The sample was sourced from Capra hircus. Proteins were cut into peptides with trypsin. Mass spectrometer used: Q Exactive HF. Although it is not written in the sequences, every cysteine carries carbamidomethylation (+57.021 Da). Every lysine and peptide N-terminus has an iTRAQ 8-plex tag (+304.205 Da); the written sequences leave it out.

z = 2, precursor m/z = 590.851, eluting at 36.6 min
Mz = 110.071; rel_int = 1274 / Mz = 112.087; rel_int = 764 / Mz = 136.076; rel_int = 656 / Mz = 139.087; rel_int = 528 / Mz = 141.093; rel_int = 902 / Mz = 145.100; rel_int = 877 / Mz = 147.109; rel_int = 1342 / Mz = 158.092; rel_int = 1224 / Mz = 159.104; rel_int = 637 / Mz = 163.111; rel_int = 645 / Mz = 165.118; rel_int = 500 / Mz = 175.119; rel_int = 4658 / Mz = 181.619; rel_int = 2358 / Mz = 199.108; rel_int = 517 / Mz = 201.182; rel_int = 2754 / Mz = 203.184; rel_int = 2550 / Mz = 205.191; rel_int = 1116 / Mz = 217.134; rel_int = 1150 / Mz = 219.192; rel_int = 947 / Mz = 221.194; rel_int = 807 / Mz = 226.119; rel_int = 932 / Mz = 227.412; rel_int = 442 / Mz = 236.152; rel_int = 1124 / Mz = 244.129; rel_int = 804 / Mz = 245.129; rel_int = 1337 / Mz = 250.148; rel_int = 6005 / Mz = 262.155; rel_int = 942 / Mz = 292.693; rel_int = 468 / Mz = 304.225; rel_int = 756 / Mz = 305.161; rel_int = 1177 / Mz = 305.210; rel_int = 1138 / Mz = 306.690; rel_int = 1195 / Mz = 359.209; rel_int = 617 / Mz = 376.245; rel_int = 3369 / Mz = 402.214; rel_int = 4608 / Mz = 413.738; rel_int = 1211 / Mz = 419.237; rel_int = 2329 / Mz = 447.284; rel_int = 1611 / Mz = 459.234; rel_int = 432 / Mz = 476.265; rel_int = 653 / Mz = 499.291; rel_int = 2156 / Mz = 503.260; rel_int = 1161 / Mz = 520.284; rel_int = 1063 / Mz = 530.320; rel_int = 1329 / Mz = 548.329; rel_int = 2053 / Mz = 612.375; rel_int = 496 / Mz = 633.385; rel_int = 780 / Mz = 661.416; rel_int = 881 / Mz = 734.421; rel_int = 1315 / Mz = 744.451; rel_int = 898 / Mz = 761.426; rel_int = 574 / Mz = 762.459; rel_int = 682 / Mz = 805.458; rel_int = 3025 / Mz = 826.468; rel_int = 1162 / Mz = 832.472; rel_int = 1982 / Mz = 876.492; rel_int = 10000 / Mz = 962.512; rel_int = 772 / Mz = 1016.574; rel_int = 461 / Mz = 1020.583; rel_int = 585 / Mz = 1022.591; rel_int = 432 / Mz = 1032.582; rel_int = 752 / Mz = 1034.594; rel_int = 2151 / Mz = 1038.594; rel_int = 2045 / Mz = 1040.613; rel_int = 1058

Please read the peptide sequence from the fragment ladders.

The neutral mass of the precursor (m/z 590.851, 2+) is 1179.687 Da.

From the C-terminus, the y series, with water plus one proton (19.018) as its origin:
y1 175.119: +156.101 = R
y3 419.237: +244.118 = possibly F + P, or L/I + M (order not shown)
y4 520.284: +101.047 = T
y6 734.421: +214.137 = possibly L/I + T (order not shown)
y7 805.458: +71.037 = A
Difference between MH+ and the last y ion: 375.24 = A with the terminal +304.21

We read the b series from the N-terminus, starting from a proton (1.007):
b1 376.245: +375.238 = A with the terminal +304.21
b2 447.284: +71.039 = A
b3 548.329: +101.045 = T
b4 661.416: +113.087 = L/I
b5 762.459: +101.043 = T
From: last b ion; to: whole peptide (MH+ - H2O); difference: 400.23 = an unread stretch

Combined: AATLT[244.118 Da]R. These steps give only the mass of each gap. Leu and Ile weigh the same, so both are written L.

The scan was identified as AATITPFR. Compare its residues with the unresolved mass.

- PF: calculated 244.121, observed 244.118
The whole peptide comes to 1179.692 Da, against 1179.687 measured.

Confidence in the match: confident
Peak labels:
112.09 → imm. R-NH3
158.09 → y(1)-NH3
175.12 → y(1)
305.16 → y(2)-NH3
305.21 → intact tag
376.25 → b(1)
402.21 → y(3)-NH3
419.24 → y(3)
447.28 → b(2)
503.26 → y(4)-NH3
520.28 → y(4)
530.32 → b(3)-H2O
548.33 → b(3)
661.42 → b(4)
734.42 → y(6)
744.45 → b(5)-H2O
762.46 → b(5)
805.46 → y(7)